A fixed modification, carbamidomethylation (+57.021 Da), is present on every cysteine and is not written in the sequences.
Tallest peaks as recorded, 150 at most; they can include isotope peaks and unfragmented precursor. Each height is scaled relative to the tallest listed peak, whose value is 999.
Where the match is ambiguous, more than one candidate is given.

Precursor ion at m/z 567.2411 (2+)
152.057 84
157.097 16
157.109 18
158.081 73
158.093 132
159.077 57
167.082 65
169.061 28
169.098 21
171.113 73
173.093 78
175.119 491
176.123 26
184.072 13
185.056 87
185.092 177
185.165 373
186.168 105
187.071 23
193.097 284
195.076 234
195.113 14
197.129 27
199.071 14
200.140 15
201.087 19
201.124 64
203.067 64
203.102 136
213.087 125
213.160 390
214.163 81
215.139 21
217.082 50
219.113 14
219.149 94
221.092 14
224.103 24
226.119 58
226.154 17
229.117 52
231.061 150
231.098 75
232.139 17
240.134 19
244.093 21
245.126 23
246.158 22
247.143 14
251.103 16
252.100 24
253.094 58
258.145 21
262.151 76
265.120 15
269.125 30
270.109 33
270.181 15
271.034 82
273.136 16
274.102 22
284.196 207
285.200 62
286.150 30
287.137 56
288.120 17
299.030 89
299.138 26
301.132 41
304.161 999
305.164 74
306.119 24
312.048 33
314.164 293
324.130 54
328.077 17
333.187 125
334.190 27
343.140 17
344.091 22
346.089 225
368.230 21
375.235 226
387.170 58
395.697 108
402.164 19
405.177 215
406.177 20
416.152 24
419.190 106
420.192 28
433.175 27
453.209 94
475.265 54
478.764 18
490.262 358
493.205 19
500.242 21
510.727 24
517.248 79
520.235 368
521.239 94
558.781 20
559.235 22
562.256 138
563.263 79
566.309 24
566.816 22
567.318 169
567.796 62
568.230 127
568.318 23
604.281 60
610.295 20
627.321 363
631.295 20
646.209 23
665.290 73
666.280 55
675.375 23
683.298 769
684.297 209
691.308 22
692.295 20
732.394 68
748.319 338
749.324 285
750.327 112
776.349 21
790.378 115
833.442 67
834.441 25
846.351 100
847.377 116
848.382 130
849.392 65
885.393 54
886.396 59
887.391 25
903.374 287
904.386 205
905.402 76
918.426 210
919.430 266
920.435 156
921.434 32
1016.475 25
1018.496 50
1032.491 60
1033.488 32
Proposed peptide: ETGYYTDER (99%)
Modified residues: none | Calculated monoisotopic mass: 1132.4673 Da | Matched intensity: 29% | Protein match: Transcriptional regulator, LuxR family (SPO1012, Q5LUP1) | Organism: Ruegeria pomeroyi
Annotated peaks: [(157.11, "y1-H2O"), (158.09, "y1-NH3"), (175.12, "y1"), (176.12, "y1 M+1"), (203.10, "a2"), (213.09, "b2-H2O"), (231.10, "b2"), (270.11, "b3-H2O"), (286.15, "y2-H2O"), (287.14, "y2-NH3"), (288.12, "b3"), (304.16, "y2"), (305.16, "y2 M+1"), (402.16, "y3-NH3"), (419.19, "y3"), (420.19, "y3 M+1"), (433.18, "b4-H2O"), (520.24, "y4"), (521.24, "y4 M+1"), (665.29, "y5-H2O"), (683.30, "y5"), (684.30, "y5 M+1"), (903.37, "y7")]
Probably mixed in: IVAVGEGGDASR [z=2] - b2 213.16, y2 262.15, b3 284.20, y3 333.19, y6 562.26, y8 748.32, y10 918.43

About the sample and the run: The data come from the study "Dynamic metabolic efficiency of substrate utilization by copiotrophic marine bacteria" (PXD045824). Species in the dataset: Alteromonas macleodii and Ruegeria pomeroyi DSS-3. Sample conditions: strain: DSS-3; material: cells; medium: glucose + acetate. Digestion of the proteins employed trypsin. Acquired on Orbitrap Fusion.